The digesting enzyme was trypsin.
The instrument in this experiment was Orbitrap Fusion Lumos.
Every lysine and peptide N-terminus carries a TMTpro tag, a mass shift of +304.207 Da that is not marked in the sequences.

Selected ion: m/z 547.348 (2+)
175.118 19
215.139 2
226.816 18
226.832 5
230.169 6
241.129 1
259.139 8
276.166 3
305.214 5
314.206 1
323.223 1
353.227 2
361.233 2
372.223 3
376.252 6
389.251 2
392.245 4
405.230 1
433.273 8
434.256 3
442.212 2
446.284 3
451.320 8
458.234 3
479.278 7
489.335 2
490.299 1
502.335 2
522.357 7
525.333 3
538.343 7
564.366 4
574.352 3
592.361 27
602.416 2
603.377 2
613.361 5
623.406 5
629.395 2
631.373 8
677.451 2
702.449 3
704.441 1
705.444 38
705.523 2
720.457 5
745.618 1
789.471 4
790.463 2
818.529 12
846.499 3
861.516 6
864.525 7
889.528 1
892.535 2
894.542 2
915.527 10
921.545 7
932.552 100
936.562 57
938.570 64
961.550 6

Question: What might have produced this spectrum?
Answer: SSLLLTR - 0.99

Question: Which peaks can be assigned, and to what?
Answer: 175.118 [y1], 276.166 [y2], 389.251 [y3], 502.335 [y4], 702.449 [y6], 392.245 [b1], 479.278 [b2], 592.361 [b3], 705.444 [b4], 818.529 [b5], 259.139 [y2-NH3], 372.223 [y3-NH3], 574.352 [b3-H2O], 564.366 [a3], 677.451 [a4], 538.343 [precursor-H2O++], 314.206 [internal SLL], 305.214 [intact tag]

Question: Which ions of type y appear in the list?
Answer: y1, y2, y3, y4 and y6.

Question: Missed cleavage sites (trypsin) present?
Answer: No.